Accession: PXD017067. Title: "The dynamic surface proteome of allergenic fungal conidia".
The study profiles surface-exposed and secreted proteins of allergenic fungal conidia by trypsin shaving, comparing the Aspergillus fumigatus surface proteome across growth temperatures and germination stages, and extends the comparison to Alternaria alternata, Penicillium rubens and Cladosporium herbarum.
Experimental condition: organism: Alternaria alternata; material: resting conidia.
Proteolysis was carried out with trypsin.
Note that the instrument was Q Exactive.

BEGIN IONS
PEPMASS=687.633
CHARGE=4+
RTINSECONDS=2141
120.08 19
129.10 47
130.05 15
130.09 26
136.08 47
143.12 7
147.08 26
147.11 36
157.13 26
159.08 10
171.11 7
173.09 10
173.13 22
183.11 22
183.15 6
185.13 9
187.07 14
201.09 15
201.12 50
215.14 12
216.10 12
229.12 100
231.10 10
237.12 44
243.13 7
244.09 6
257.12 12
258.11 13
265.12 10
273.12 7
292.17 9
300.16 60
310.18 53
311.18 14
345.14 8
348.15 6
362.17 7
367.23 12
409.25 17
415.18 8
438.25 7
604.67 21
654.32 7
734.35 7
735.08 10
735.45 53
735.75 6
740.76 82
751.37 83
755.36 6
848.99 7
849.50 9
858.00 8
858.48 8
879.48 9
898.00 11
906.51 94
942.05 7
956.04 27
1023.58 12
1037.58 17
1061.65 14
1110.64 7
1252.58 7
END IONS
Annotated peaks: y1 147.11, y2 310.18, y3 409.25, y12^2 735.45, y19^3 740.76, b2 229.12, b3 300.16, y1-H2O 129.10, y1-NH3 130.09, y2-H2O 292.17, y2-NH3^2 147.08, a2 201.12, internal-AI-CO 157.13, internal-DA-CO 159.08, internal-AI 185.13, internal-DA 187.07, internal-QD-CO 216.10, internal-QD 244.09, internal-DAID 415.18, internal-PPSR 438.25, internal-PSRPTD 654.32, imm Y 136.08
Putative IDs:
#1 IDAIDPPSRPTDKPLRLPLQDVYK 0.90
Mods: none | Molecular formula: C124H203N33O37 | Theoretical neutral mass: 2746.5018 Da | Matched intensity: 52% | Backbone bonds with an ion: 7 of 23 | Termini: one end was not made by the enzyme